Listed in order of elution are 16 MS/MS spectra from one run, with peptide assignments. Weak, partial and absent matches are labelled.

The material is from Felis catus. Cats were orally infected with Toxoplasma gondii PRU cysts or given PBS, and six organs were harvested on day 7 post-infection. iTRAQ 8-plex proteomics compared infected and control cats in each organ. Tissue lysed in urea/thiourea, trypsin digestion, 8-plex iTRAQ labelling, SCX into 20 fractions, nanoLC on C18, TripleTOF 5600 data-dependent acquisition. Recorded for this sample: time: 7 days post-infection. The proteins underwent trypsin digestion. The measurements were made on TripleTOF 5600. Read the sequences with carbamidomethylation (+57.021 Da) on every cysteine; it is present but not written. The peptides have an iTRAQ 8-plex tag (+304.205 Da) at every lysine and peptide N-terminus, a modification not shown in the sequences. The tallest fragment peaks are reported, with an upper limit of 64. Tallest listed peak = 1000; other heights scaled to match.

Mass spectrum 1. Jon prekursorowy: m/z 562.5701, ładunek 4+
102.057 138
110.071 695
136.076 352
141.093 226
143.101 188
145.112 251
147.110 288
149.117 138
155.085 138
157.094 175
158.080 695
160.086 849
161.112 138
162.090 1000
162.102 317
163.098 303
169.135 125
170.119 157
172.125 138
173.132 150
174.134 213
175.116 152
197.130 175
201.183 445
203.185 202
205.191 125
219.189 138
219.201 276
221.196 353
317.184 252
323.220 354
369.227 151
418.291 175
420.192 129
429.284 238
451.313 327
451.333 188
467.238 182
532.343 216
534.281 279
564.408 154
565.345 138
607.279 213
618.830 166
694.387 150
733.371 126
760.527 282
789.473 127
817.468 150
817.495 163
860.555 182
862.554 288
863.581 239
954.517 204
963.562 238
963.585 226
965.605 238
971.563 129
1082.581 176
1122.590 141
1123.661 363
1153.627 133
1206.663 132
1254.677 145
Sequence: NDVLAHQATVETVNK
Confidence: near certain, 98%
PTMs: only the fixed ones | Precursor error: +1.5 ppm | Taxon: Felis catus | Order not fixed by the main ion series: N1-D2, V3-A5, V10-N14
Assigned peaks:
- 451.313: y1
- 534.281: b2
- 817.468: b5
- 954.517: b6
- 1082.581: b7
- 1153.627: b8
- 1254.677: b9
- 618.830: b9-H2O^2
- 733.371: b11-NH3^2
- 789.473: a5
- 110.071: imm H

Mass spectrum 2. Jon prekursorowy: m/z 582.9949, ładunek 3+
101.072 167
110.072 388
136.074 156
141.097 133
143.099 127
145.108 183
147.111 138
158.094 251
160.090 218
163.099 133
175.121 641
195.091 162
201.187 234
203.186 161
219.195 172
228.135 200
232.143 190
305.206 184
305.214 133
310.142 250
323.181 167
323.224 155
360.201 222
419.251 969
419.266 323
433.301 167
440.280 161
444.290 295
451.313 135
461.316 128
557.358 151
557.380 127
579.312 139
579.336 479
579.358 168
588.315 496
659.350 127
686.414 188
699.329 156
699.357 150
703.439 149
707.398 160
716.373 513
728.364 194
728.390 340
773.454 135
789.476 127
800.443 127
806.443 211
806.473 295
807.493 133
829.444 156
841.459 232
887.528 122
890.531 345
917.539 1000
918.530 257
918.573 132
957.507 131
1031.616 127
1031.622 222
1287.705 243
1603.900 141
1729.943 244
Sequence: RLESQLQEVQGR
Confidence: near certain, 99%
PTMs: only the fixed ones | Precursor error: -3.6 ppm | Taxon: Felis catus | Order not fixed by the main ion series: L2-E3, E8-V9
Assigned peaks:
- 175.121: y1
- 232.143: y2
- 360.201: y3
- 588.315: y5
- 716.373: y6
- 829.444: y7
- 957.507: y8
- 461.316: b1
- 703.439: b3
- 918.530: b5
- 1031.616: b6
- 158.094: y1-NH3
- 699.329: y6-NH3
- 557.380: b2-NH3
- 686.414: b3-NH3
- 773.454: b4-NH3
- 101.072: imm Q
- 305.214: intact tag

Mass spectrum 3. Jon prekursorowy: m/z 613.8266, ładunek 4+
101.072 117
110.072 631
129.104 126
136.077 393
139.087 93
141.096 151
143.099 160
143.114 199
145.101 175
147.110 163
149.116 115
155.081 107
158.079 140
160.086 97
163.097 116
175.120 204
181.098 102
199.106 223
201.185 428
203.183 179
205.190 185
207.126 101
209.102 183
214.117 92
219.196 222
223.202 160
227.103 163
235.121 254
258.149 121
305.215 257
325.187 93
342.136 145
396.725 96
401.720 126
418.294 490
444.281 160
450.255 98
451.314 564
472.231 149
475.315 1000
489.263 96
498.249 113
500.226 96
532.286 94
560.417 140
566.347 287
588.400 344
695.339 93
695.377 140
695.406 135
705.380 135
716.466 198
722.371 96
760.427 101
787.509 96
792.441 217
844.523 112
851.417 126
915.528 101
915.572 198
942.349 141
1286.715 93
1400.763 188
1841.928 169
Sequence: LGIQAGAYHANMEPEDK
Confidence: near certain, 99%
PTMs: only the fixed ones | Precursor error: +3.9 ppm | Taxon: Felis catus | Order not fixed by the main ion series: Y8-A10, M12-E13
Assigned peaks:
- 451.314: y1
- 566.347: y2
- 695.377: y3
- 792.441: y4
- 396.725: y4^2
- 418.294: b1
- 475.315: b2
- 588.400: b3
- 716.466: b4
- 787.509: b5
- 844.523: b6
- 915.572: b7
- 1286.715: b10
- 1400.763: b11
- 560.417: a3
- 199.106: int EP-CO
- 209.102: int HA
- 227.103: int EP
- 101.072: imm Q
- 110.072: imm H
- 136.077: imm Y
- 305.215: intact tag

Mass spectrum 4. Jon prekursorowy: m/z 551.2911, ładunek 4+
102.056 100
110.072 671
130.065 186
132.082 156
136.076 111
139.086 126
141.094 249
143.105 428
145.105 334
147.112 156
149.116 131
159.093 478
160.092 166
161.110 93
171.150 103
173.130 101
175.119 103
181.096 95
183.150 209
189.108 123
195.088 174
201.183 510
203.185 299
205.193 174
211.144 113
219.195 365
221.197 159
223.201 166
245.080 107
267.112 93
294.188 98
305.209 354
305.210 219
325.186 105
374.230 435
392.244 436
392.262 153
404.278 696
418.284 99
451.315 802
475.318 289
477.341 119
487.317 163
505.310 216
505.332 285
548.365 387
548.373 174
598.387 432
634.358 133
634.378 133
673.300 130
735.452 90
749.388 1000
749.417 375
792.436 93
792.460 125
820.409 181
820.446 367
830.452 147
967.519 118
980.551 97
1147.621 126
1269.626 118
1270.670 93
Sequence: SLEDALSSDTSGHFK
Confidence: near certain, 99%
PTMs: only the fixed ones | Precursor error: -3.3 ppm | Taxon: Felis catus | Order not fixed by the main ion series: S7-D9, T10-S11
Assigned peaks:
- 451.315: y1
- 598.387: y2
- 735.452: y3
- 792.460: y4
- 980.551: y6
- 1269.626: y9
- 392.244: b1
- 505.332: b2
- 634.378: b3
- 749.388: b4
- 820.446: b5
- 487.317: b2-H2O
- 477.341: a2
- 792.436: a5
- 102.056: imm E
- 110.072: imm H
- 305.210: intact tag

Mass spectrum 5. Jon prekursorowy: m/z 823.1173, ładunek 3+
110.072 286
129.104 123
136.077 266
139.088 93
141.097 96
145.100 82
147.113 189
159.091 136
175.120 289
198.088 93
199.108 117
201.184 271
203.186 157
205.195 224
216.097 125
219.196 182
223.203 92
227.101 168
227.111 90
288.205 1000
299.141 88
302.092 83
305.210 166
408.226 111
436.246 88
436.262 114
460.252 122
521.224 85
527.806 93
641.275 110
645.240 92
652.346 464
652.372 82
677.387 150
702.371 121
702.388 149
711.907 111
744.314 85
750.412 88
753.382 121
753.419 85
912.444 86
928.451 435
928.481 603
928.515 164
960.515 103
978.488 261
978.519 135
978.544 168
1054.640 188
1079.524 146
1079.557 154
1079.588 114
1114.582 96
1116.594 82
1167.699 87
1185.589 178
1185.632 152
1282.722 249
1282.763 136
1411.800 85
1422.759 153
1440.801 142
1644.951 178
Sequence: MKGEIDASVPELEGDLR
Confidence: near certain, 99%
PTMs: only the fixed ones | Precursor error: +2.1 ppm | Taxon: Felis catus | Order not fixed by the main ion series: K2-E4, P10-E11, L12-E13, G14-D15
Assigned peaks:
- 175.120: y1
- 288.205: y2
- 460.252: y4
- 702.371: y6
- 928.481: y8
- 1114.582: y10
- 1185.632: y11
- 436.246: b1
- 527.806: b4^2
- 1167.699: b5
- 1282.722: b6
- 677.387: b7^2
- 1440.801: b8
- 1422.759: b8-H2O
- 711.907: b8-H2O^2
- 641.275: int PELEGD

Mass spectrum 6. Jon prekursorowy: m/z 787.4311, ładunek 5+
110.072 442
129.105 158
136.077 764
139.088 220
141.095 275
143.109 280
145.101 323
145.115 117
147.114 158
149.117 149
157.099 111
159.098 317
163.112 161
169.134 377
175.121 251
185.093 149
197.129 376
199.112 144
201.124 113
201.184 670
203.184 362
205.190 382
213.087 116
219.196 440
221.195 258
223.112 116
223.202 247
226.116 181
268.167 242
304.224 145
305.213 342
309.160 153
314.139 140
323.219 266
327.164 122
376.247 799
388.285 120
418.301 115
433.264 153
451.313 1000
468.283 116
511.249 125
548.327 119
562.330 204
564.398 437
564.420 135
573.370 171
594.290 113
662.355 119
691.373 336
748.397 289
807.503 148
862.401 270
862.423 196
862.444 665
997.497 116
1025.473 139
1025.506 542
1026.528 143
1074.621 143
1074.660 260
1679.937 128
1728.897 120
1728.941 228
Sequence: AWEGNYLASKPDTPQTSGTFVPVANELK
Confidence: very likely, 90%
PTMs: only the fixed ones | Precursor error: +2.6 ppm | Taxon: Felis catus | Order not fixed by the main ion series: L7-K10, P11-V21, P22-A24, N25-E26
Assigned peaks:
- 451.313: y1
- 564.398: y2
- 807.503: y4
- 1074.660: y7
- 376.247: b1
- 562.330: b2
- 691.373: b3
- 748.397: b4
- 862.444: b5
- 1025.506: b6
- 1728.941: b10
- 268.167: int PVA
- 327.164: int TPQ
- 511.249: int PVANE
- 136.077: imm Y
- 305.213: intact tag

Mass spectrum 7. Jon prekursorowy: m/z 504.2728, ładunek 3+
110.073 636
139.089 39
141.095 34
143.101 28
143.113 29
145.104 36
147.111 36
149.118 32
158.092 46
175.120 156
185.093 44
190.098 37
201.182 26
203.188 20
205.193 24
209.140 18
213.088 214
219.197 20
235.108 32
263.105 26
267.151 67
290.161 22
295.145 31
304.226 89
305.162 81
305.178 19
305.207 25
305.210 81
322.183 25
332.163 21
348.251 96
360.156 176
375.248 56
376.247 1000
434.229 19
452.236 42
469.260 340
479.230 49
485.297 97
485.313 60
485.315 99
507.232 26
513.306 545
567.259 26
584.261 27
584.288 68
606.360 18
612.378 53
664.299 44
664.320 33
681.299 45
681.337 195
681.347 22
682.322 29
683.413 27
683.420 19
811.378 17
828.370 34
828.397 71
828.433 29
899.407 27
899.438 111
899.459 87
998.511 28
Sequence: AHVAFPDFFR
Confidence: near certain, 99%
PTMs: only the fixed ones | Precursor error: -4.6 ppm | Taxon: Felis catus | Order not fixed by the main ion series: none
Assigned peaks:
- 175.120: y1
- 322.183: y2
- 469.260: y3
- 584.288: y4
- 681.337: y5
- 828.397: y6
- 899.438: y7
- 998.511: y8
- 376.247: b1
- 513.306: b2
- 612.378: b3
- 683.413: b4
- 158.092: y1-NH3
- 305.162: y2-NH3
- 452.236: y3-NH3
- 567.259: y4-NH3
- 664.299: y5-NH3
- 332.163: y5-H2O^2
- 811.378: y6-NH3
- 348.251: a1
- 485.313: a2
- 185.093: int PD-CO
- 213.088: int PD
- 267.151: int FF-CO
- 295.145: int FF
- 360.156: int FPD
- 110.073: imm H

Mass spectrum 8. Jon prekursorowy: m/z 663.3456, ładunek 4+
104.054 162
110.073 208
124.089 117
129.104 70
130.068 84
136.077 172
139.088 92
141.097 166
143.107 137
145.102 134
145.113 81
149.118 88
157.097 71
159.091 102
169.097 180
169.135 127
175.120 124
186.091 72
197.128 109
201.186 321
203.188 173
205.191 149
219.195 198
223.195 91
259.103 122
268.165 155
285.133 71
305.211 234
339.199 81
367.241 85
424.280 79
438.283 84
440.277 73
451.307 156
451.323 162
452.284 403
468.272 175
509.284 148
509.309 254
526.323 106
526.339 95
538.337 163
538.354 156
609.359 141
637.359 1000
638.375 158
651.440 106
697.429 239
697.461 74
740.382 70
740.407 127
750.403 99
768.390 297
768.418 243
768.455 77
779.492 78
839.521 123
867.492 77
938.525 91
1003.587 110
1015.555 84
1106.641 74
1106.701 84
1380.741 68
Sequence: FGQMLGSNMTEFHSQISK
Confidence: near certain, 99%
PTMs: only the fixed ones | Precursor error: +1.1 ppm | Taxon: Felis catus | Order not fixed by the main ion series: L5-G6, S7-M9, T10-F12, H13-S14
Assigned peaks:
- 451.323: y1
- 538.354: y2
- 651.440: y3
- 779.492: y4
- 1003.587: y6
- 1380.741: y9
- 452.284: b1
- 509.309: b2
- 637.359: b3
- 768.390: b4
- 938.525: b6
- 750.403: b4-H2O
- 424.280: a1
- 609.359: a3
- 740.407: a4
- 259.103: int GSN
- 104.054: imm M
- 110.073: imm H

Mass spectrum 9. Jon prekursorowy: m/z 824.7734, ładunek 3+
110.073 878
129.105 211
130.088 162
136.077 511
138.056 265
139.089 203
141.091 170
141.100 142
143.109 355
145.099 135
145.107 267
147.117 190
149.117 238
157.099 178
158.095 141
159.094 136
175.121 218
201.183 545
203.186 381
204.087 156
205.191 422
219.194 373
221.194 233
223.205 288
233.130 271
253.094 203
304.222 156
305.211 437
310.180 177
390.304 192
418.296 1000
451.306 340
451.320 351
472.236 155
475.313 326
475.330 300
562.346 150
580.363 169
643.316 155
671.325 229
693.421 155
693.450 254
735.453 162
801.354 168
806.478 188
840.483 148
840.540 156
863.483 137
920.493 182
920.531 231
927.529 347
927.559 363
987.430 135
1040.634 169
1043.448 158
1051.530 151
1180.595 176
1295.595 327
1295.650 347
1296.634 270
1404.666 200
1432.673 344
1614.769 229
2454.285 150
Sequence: LGPYAGGMEDHLSFLEK
Confidence: near certain, 99%
PTMs: only the fixed ones | Precursor error: +0.1 ppm | Taxon: Felis catus | Order not fixed by the main ion series: P3-A5, M8-E9, S13-F14
Assigned peaks:
- 451.320: y1
- 580.363: y2
- 693.450: y3
- 927.559: y5
- 1040.634: y6
- 418.296: b1
- 475.313: b2
- 806.478: b5
- 863.483: b6
- 920.531: b7
- 1180.595: b9
- 1295.650: b10
- 1432.673: b11
- 562.346: y2-H2O
- 1614.769: b13-H2O
- 390.304: a1
- 110.073: imm H
- 136.077: imm Y
- 305.211: intact tag

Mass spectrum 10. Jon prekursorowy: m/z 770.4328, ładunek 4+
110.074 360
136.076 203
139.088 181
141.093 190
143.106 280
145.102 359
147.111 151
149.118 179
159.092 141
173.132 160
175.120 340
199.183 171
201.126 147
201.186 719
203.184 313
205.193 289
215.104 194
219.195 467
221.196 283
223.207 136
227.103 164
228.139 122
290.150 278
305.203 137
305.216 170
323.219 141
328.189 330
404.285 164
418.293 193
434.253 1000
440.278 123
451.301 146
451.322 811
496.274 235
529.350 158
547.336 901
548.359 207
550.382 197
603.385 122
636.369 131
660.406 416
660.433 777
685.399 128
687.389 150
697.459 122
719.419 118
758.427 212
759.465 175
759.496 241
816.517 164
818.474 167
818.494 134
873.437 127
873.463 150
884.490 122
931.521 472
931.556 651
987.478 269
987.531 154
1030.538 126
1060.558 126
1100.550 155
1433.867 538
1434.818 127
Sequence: IEDLGVVVDCLPVLTNSLQEEK
Confidence: toss-up, 50%
Assigned peaks:
- 451.322: y1
- 418.293: b1
- 547.336: b2
- 931.556: b6

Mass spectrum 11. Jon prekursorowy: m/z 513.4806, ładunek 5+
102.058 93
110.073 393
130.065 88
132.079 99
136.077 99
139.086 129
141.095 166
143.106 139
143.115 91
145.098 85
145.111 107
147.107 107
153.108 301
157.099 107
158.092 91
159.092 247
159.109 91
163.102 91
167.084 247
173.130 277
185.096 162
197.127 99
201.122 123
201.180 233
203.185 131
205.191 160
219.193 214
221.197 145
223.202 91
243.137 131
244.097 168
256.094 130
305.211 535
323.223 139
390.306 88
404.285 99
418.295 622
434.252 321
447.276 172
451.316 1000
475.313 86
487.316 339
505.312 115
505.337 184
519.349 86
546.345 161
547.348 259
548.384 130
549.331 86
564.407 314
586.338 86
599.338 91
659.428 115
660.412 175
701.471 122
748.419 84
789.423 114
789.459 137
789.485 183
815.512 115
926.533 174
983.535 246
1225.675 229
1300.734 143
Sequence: ISIEMNGTLEDQLNHLK
Confidence: near certain, 99%
PTMs: only the fixed ones | Precursor error: -10.5 ppm | Taxon: Felis catus | Order not fixed by the main ion series: I3-L9, D11-L13
Assigned peaks:
- 451.316: y1
- 564.407: y2
- 701.471: y3
- 815.512: y4
- 586.338: y7^2
- 1300.734: y8
- 434.252: y8^3
- 418.295: b1
- 505.337: b2
- 487.316: b2-H2O
- 390.306: a1
- 110.073: imm H

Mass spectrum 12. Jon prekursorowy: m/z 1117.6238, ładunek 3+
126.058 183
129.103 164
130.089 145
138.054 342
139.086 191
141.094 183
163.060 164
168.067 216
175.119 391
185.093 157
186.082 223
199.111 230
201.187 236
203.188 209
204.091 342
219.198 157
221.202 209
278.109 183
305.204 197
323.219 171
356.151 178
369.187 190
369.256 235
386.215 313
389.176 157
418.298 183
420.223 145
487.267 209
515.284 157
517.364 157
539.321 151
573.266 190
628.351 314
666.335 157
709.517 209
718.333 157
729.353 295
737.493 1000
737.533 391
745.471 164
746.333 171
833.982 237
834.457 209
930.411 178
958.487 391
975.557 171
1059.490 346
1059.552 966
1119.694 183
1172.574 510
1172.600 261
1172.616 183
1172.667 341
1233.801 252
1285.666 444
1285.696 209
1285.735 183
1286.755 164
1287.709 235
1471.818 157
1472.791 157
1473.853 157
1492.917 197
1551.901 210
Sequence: KPSPTLFGNDITSVLITTQNQTPNR
Confidence: very likely, 90%
PTMs: only the fixed ones | Precursor error: +1.2 ppm | Taxon: Felis catus | Order not fixed by the main ion series: P2-T5, L6-V14, I16-T17, T18-Q19, N20-Q21, P23-N24
Assigned peaks:
- 175.119: y1
- 386.215: y3
- 487.267: y4
- 729.353: y6
- 958.487: y8
- 1172.600: y10
- 1285.696: y11
- 369.256: b1^2
- 1119.694: b5
- 369.187: y3-NH3
- 834.457: y15-H2O^2
- 975.557: b13-NH3^2
- 709.517: a1

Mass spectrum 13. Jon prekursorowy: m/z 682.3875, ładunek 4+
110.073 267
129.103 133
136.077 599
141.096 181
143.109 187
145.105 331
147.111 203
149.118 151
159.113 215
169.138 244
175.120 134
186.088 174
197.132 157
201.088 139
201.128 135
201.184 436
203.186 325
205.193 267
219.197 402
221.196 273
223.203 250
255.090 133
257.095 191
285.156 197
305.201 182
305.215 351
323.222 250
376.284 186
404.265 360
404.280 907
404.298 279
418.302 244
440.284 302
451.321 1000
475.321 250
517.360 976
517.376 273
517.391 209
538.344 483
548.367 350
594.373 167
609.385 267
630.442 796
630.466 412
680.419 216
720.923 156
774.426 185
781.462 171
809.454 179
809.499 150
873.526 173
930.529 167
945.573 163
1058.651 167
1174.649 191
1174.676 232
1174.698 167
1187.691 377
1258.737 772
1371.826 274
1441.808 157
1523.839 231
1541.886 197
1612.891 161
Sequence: RELLELEALSTAVESTGTAK
Confidence: very likely, 90%
PTMs: only the fixed ones | Precursor error: -4.2 ppm | Order not fixed by the main ion series: R1-E5, S10-S15, G17-A19
Assigned peaks:
- 451.321: y1
- 680.419: y4
- 781.462: y5
- 945.573: b5
- 1058.651: b6
- 1187.691: b7
- 1258.737: b8
- 1371.826: b9
- 1441.808: b10-NH3
- 720.923: b10-H2O^2
- 1541.886: b11-H2O
- 1612.891: b12-H2O
- 305.215: intact tag

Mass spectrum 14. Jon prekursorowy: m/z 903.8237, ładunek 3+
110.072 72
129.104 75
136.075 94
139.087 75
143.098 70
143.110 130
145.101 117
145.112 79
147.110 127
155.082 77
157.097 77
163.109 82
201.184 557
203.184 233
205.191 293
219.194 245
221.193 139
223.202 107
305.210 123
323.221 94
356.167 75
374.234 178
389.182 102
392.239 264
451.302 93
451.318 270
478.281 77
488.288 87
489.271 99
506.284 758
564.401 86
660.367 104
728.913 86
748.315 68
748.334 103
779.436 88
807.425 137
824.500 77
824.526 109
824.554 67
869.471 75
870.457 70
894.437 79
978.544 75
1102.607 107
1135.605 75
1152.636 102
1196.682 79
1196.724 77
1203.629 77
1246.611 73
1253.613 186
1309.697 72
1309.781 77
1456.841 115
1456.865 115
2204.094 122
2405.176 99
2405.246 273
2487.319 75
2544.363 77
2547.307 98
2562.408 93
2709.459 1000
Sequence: SNPGFSMLDFLSERPYIK
Confidence: near certain, 99%
PTMs: only the fixed ones | Precursor error: +1.3 ppm | Taxon: Felis catus | Order not fixed by the main ion series: P3-G4, S6-D9, S12-R14, P15-Y16
Assigned peaks:
- 451.318: y1
- 564.401: y2
- 824.526: y4
- 1196.682: y7
- 1309.781: y8
- 1456.841: y9
- 728.913: y9^2
- 1102.607: y16^2
- 392.239: b1
- 506.284: b2
- 660.367: b4
- 807.425: b5
- 1253.613: b9
- 779.436: a5
- 2709.459: p
- 389.182: int PGFS
- 489.271: int LDFL
- 136.075: imm Y
- 305.210: intact tag

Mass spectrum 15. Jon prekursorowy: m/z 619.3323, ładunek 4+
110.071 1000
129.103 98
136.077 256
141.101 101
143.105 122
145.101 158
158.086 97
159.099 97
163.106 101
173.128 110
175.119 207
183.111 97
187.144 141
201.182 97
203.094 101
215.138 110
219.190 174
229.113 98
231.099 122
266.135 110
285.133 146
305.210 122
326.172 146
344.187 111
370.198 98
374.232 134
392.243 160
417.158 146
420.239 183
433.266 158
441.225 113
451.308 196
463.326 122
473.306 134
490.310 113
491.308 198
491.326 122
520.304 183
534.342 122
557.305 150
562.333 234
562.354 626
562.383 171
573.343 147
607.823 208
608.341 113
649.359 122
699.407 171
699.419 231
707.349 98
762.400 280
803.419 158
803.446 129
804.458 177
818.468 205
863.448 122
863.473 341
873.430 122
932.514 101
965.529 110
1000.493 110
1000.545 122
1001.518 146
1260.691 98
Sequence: SVAHVTEADLFHTIETLMR
Confidence: very likely, 90%
PTMs: only the fixed ones | Precursor error: +2.4 ppm | Taxon: Felis catus | Order not fixed by the main ion series: V5-D9, L10-H12, T13-M18
Assigned peaks:
- 175.119: y1
- 863.473: y7
- 1260.691: y10
- 392.243: b1
- 491.308: b2
- 562.354: b3
- 699.407: b4
- 607.823: b9^2
- 473.306: b2-H2O
- 463.326: a2
- 110.071: imm H

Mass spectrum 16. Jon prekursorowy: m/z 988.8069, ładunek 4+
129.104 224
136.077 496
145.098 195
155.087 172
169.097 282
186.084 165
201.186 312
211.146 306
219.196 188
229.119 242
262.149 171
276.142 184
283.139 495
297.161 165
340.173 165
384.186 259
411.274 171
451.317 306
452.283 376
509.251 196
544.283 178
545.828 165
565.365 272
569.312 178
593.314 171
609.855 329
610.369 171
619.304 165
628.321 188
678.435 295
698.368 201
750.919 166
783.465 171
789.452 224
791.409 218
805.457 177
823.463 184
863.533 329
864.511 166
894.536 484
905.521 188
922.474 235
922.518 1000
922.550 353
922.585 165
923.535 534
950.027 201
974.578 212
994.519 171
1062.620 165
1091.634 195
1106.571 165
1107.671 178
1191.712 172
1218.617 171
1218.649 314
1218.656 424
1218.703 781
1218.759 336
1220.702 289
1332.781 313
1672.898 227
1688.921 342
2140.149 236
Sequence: RFQSVPAQPGQTSPLLQYFGILLDQGQLNK
Confidence: very likely, 90%
PTMs: only the fixed ones | Precursor error: +3.9 ppm | Taxon: Felis catus | Order not fixed by the main ion series: R1-F2, Q3-S4, P6-A7, P9-Q11, T12-S13, P14-L15, L16-Q17, Y18-I21, L22-Q25, G26-Q27
Assigned peaks:
- 451.317: y1
- 565.365: y2
- 678.435: y3
- 863.533: y5
- 1332.781: y9
- 1672.898: y28^2
- 823.463: b4
- 922.550: b5
- 545.828: b7^2
- 1218.703: b8
- 609.855: b8^2
- 750.919: b11^2
- 1688.921: b13
- 950.027: b15^2
- 2140.149: b17
- 805.457: b4-H2O
- 905.521: b5-NH3
- 283.139: int QPG
- 136.077: imm Y